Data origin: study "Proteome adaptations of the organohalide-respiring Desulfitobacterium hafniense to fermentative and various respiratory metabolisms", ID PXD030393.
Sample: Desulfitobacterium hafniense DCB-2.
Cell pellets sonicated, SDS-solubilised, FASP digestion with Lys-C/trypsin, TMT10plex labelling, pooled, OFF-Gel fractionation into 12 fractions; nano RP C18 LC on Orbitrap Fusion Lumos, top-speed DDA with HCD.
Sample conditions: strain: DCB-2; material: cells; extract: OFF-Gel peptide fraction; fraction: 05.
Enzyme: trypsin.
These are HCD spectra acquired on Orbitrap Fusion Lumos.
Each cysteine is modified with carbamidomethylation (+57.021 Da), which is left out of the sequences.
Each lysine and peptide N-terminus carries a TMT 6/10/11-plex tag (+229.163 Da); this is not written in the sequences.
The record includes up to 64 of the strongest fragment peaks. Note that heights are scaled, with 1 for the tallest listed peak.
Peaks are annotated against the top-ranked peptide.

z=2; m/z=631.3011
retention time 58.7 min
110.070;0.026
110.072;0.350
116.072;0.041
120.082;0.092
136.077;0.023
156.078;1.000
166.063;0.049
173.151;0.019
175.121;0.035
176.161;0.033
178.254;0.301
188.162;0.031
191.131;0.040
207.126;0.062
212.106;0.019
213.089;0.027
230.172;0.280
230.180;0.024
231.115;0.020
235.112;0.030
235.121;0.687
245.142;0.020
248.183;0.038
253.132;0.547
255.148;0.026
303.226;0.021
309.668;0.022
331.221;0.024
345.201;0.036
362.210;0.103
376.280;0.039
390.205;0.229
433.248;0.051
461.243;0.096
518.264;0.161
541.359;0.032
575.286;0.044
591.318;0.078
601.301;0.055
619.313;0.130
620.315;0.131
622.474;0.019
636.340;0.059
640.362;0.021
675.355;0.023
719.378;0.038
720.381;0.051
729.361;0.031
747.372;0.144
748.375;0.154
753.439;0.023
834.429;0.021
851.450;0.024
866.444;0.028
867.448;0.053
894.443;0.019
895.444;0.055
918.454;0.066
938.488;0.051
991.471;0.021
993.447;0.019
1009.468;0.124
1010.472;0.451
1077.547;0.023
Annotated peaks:
156.078	y1
253.132	y2
390.205	b1
461.243	b2
518.264	b3
619.313	b4
747.372	b5
894.443	b6
1009.468	b7
235.121	y2-H2O
601.301	b4-H2O
729.361	b5-H2O
362.210	a1
433.248	a2
591.318	a4
719.378	a5
866.444	a6
213.089	int(DP)
110.072	immonium H
120.082	immonium F
230.172	intact tag
Likeliest peptide: CAGTQFDPH (prob. 0.99)
Elemental formula: C51[13C]4H81N14[15N]O17S; Theoretical neutral mass: 1260.5760 Da; Precursor mass error: +9.2 ppm; Species: Desulfitobacterium hafniense; Measured neutral mass: 1260.588 Da; Order taken from the database: none